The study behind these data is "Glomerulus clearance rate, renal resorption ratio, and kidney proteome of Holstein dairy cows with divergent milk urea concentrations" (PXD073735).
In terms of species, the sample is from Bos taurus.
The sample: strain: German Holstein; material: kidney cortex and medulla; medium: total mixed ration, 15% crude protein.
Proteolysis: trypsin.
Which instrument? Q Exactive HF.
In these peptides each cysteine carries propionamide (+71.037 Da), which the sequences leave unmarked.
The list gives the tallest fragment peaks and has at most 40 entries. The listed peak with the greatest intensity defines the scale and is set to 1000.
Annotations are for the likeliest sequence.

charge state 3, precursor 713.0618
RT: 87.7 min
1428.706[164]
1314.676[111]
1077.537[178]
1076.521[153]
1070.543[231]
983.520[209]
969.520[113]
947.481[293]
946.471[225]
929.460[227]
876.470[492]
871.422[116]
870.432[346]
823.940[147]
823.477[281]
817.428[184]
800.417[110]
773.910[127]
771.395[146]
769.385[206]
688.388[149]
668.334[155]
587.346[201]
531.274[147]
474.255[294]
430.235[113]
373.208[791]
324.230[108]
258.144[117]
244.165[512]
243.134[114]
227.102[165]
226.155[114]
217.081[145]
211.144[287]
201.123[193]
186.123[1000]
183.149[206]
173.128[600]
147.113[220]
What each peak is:
147.113  y1
173.128  a2
183.149  int. PL-CO
186.123  int. GK
201.123  b2
211.144  int. PL
226.155  y2-H2O
227.102  int. EP
244.165  y2
258.144  b3
324.230  int. PLL
373.208  y3
430.235  y4
531.274  y5
668.334  y6
769.385  y7
771.395  y15^2
870.432  y8
876.470  y17^2
983.520  y9
1070.543  y10
1314.676  y12
1428.706  y14
First choice: SIGKPLLGGPFSLTTHTGEPK - secure
Calculated mass: 2136.1579 Da
Mass error: +2.6 ppm
Share of listed intensity explained: 68%
Bond coverage: 16 of 20
From protein: Protein SCO1 homolog, mitochondrial (SCO1, A1A4J8)
Position in protein: 134-154
Organism: Bos taurus
Order not fixed by the main ion series: S1-I2, P5-L6, P10-F11